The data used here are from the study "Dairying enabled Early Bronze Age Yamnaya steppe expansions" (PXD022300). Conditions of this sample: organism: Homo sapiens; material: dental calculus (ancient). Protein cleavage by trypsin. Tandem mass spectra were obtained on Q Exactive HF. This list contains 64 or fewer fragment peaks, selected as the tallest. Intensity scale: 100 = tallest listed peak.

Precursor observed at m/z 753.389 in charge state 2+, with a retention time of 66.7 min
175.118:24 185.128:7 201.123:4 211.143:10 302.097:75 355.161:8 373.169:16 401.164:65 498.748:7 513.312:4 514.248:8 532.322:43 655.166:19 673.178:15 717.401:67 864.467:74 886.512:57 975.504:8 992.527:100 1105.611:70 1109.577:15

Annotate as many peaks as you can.
175.12 = y1 | 211.14 = PL internal | 302.10 = b3 | 373.17 = a4 | 401.16 = b4 | 514.25 = b5 | 532.32 = y4 | 717.40 = y6 | 864.47 = y7 | 975.50 = y8-17 | 992.53 = y8 | 1105.61 = y9

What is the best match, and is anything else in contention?
N(+0.98)GEVIQFGQPLFR, probable

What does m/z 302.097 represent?
The peak at m/z 302.097 belongs to b3, i.e. the first 3 residues (NGE), charge 1+.

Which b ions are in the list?
b3, b4 and b5.